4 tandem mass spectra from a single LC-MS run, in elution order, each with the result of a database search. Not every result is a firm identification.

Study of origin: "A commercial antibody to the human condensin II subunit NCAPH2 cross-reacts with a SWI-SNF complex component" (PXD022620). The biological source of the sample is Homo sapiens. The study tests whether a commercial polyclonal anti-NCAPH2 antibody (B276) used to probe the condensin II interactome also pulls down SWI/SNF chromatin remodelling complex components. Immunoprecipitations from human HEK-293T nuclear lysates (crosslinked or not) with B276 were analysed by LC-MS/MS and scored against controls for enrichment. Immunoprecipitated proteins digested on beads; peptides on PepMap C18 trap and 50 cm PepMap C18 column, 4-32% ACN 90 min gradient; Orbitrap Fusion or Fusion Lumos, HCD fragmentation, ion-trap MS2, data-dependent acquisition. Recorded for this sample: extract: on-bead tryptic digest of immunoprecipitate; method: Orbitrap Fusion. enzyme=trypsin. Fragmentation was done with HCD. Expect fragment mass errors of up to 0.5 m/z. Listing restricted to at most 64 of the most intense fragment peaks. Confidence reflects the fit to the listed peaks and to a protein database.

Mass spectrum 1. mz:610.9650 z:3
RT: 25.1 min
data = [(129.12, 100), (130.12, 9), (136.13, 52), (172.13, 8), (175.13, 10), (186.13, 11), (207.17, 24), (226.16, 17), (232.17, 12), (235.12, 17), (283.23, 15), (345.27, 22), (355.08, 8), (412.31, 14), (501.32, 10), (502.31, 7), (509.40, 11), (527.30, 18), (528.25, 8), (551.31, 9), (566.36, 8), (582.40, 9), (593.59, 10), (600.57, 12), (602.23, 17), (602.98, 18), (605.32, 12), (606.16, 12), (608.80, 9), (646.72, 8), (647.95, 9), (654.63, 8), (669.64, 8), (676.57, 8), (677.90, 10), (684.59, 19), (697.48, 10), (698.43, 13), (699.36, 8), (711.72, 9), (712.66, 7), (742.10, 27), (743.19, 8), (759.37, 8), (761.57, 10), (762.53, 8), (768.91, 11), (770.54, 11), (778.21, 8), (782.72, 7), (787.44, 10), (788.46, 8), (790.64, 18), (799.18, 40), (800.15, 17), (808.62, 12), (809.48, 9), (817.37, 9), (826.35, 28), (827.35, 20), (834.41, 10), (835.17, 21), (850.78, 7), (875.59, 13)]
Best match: YANN(deam)SNYKNDVMIRK
Confidence in the match: 0.60
Next best: YANNSN(deam)YKNDVMIRK [0.30]; YAN(deam)NSNYKNDVMIRK [0.05]
Neutral mass: 1829.873 Da
Labelled peaks (best match):
- 761.57: y6
- 875.59: y7
- 684.59: y11(2+)
- 742.10: y12(2+)
- 799.18: y13(2+)
- 235.12: b2
- 551.31: b5
- 593.59: b10(2+)
- 129.12: y1-H2O
- 207.17: a2
- 136.13: Y immonium

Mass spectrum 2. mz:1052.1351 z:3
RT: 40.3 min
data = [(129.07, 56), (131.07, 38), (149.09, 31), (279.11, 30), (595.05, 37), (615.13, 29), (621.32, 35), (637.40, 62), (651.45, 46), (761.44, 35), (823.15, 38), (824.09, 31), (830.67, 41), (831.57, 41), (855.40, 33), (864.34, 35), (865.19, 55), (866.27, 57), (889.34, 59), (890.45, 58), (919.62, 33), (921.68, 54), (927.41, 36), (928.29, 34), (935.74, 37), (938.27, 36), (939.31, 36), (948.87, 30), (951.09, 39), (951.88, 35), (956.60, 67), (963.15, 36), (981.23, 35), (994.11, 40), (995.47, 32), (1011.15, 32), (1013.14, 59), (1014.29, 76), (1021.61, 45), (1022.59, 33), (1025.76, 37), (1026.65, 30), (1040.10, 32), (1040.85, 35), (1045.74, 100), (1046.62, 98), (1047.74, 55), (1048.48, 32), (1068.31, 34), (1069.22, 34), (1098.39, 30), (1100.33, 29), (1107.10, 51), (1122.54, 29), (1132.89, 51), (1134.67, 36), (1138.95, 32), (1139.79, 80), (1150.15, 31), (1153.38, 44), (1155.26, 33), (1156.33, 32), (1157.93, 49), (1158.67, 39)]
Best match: WTHDKYQGDGIVEDEEETMENNEEKK isolated at M+1
Confidence in the match: 0.85
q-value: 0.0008
Source protein: Bcl-2-associated transcription factor 1 (BCLAF1, Q9NYF8)
Neutral mass: 3153.383 Da (M+1 peak)
Labelled peaks:
- 761.44: y6
- 1021.61: y8
- 1122.54: y9
- 1098.39: y19(2+)
- 595.05: b10(2+)
- 823.15: b14(2+)
- 1132.89: b19(2+)
- 651.45: b11(2+) or b5-NH3
- 1022.59: y8 iso1

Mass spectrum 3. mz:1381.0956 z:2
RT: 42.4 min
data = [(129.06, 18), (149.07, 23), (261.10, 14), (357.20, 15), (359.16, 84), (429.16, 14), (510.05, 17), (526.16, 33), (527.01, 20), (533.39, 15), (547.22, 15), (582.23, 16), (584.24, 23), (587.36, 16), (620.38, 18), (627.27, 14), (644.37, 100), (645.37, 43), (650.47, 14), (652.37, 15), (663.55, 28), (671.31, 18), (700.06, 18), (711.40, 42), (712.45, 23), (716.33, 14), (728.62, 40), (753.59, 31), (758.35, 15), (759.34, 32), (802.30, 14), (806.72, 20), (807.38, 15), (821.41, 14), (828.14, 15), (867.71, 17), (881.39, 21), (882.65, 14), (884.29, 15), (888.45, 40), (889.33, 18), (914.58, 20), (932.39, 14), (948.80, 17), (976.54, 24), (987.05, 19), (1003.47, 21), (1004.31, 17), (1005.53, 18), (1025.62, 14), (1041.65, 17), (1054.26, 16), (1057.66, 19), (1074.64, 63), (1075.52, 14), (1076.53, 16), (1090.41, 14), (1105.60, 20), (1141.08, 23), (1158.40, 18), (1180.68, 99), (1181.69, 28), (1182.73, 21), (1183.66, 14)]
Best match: ASSSLSSSSSSSSAASSLDADEDGPMPSR isolated at M+1
Confidence in the match: 0.90
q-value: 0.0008
Source protein: BRD4-interacting chromatin-remodeling complex-associated protein (BICRA, Q9NZM4)
Neutral mass: 2760.177 Da (M+1 peak)
Labelled peaks:
- 359.16: y3
- 587.36: y5
- 644.37: y6
- 759.34: y7
- 888.45: y8
- 1003.47: y9
- 1074.64: y10
- 533.39: b6
- 620.38: b7
- 881.39: b10
- 645.37: y6 iso1
- 889.33: y8 iso1
- 1004.31: y9 iso1
- 1075.52: y10 iso1

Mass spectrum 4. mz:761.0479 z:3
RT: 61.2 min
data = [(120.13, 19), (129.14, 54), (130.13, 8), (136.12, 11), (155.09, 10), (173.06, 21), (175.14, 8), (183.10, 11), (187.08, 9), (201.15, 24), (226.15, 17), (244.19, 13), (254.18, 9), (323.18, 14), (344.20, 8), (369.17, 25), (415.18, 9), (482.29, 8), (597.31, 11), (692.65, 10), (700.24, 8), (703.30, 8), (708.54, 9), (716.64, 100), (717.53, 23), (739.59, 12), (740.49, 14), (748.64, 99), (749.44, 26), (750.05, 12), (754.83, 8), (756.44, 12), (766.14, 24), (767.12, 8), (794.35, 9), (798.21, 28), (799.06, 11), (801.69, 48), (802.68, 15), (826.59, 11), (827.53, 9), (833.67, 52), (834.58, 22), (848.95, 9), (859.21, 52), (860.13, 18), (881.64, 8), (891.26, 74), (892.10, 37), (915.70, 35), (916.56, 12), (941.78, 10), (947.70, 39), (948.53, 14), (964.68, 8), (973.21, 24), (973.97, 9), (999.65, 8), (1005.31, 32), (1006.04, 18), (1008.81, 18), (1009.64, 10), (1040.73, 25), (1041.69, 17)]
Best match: EAADLDAVPM(ox)SLSYEELVRR isolated at M+1
Confidence in the match: 0.99
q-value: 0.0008
Source protein: Condensin-2 complex subunit H2 (NCAPH2, Q6IBW4)
Neutral mass: 2280.122 Da (M+1 peak)
Labelled peaks:
- 175.14: y1
- 801.69: y6
- 964.68: y7
- 700.24: y11(2+)
- 748.64: y12(2+)
- 798.21: y13(2+)
- 833.67: y14(2+)
- 891.26: y15(2+)
- 947.70: y16(2+)
- 1005.31: y17(2+)
- 1040.73: y18(2+)
- 201.15: b2
- 740.49: b14(2+)
- 183.10: b2-H2O
- 254.18: b3-H2O
- 369.17: b4-H2O
- 482.29: b5-H2O
- 597.31: b6-H2O
- 173.06: a2
- 244.19: a3
- 754.83: p-H2O(3+)
- 136.12: Y immonium
- 802.68: y6 iso1